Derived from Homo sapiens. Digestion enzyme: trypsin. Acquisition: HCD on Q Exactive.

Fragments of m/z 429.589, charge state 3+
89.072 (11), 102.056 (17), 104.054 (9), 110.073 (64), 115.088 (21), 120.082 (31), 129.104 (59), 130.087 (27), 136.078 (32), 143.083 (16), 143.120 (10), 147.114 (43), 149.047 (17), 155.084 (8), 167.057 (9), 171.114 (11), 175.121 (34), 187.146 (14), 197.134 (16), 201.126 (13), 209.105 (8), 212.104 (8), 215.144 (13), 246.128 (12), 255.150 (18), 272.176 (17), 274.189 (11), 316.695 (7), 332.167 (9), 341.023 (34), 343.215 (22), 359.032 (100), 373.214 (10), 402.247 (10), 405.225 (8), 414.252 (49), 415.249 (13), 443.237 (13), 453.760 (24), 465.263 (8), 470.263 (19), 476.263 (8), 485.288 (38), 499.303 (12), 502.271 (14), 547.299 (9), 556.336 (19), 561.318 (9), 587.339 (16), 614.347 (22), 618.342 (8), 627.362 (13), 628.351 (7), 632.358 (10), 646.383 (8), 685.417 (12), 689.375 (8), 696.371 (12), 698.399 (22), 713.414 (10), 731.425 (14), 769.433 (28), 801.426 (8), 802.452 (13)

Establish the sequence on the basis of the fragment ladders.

For the precursor at m/z 429.589 in charge state 3+, the neutral mass is 1285.745 Da.

We read the y series from the C-terminus, starting from water plus a proton (19.018):
y1 175.121: +156.103 = R
y2 272.176: +97.055 = P
y3 343.215: +71.039 = A
y4 414.252: +71.037 = A
y5 485.288: +71.036 = A
y6 556.336: +71.048 = A
y7 627.362: +71.026 = A
y8 698.399: +71.037 = A
y9 769.433: +71.034 = A
Delta mass, final y ion to intact peptide (MH+): 517.32 = a gap, not read here

b ions in order from the N-terminus, measured from a proton (1.007):
b2 171.114: +170.107 = possibly A + V, or G + L/I (order not shown)
b ion 731.425: +560.311 = a gap, not read here
b ion 802.452: +71.027 = A

b 171.114 plus y 769.433 differs from the neutral mass plus two protons by 347.21 = a gap, not read here

These singly charged ions give only part of the sequence: [170.107 Da][347.21 Da]AAAAAAAPR.

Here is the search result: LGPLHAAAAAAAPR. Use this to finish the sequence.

Gap 170.107 -> LG (170.106)
Gap 347.21 -> PLH (347.196)
The whole peptide comes to 1285.726 Da, against 1285.745 measured.

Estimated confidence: confident, 99%
Annotated peaks:
ion	m/z
y1	175.121
y2	272.176
y3	343.215
y4	414.252
y5	485.288
y6	556.336
y7	627.362
y8	698.399
y9	769.433
y10^2	453.760
y13^2	587.339
b2	171.114
b8	731.425
b9	802.452
y2-17	255.150
b8-18	713.414
a2	143.120
internal PLHAAA	561.318
Imm-H	110.073